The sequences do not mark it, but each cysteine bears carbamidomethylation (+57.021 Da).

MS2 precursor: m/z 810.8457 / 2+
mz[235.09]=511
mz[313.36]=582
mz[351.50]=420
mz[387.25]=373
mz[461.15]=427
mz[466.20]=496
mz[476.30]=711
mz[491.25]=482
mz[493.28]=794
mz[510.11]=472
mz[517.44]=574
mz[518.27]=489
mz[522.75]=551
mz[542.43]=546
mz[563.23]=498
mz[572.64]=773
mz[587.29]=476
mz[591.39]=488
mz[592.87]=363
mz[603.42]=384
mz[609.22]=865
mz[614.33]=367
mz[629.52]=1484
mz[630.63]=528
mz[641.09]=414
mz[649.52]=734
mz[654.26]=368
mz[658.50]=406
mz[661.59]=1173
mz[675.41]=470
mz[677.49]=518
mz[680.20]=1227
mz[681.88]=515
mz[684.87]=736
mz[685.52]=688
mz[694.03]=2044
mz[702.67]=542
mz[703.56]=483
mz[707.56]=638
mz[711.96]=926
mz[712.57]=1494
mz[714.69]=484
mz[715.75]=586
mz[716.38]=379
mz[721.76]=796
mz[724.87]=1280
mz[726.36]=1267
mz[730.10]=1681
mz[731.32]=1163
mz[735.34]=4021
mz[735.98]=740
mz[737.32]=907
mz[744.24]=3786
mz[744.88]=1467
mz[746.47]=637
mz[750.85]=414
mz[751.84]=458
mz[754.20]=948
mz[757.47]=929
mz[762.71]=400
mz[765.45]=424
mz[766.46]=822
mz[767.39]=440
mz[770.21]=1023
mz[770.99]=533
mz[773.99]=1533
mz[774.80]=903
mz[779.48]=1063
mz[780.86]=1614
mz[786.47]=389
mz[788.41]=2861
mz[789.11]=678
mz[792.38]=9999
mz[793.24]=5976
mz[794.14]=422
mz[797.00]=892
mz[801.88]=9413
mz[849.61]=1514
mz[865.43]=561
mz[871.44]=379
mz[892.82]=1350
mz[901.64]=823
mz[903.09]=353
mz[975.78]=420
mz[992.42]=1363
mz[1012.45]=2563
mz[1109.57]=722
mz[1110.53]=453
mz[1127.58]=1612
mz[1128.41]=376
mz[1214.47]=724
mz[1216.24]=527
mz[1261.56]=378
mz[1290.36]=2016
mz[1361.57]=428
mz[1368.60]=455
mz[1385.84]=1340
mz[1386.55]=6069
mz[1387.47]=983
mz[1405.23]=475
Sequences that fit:
#1 TASAYDYGYSHGLTD 0.99
Chemical formula: C71H97N17O27
Mass error: +1.8 ppm
Matched intensity: 54%
Bonds covered: 10 of 14
Species: Mus musculus
Precursor neutral mass: 1619.677 Da
Cleavage: one end was not made by the enzyme
What each peak is: y2 = 235.09; y4-H2O = 387.25; a5 = 466.20; b5-H2O = 476.30; y5 = 542.43; b6-H2O = 591.39; b6 = 609.22; y6 = 629.52; y6 isotope = 630.63; b13++ = 694.03; y13++ = 724.87; b14-H2O++ = 735.34; b14++ or a7 = 744.24; b7-H2O = 754.20; y7 = 792.38; y7 isotope = 793.24; p-H2O++ = 801.88; y8 = 849.61; b9 = 992.42; y9 = 1012.45; y10-H2O = 1109.57; y10-H2O isotope = 1110.53; y10 = 1127.58; y10 isotope = 1128.41; y11 = 1290.36; y12 = 1361.57; b13-H2O = 1368.60; b13 = 1386.55; b13 isotope = 1387.47

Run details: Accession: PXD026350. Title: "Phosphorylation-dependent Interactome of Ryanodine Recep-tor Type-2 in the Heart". Biological source: Mus musculus. Sample conditions: material: heart ventricle lysate; treatment: IgG isotype control antibody. Proteolysis: trypsin. Recorded with CID fragmentation (instrument: LTQ Orbitrap Discovery). Fragment tolerance: 0.5 m/z.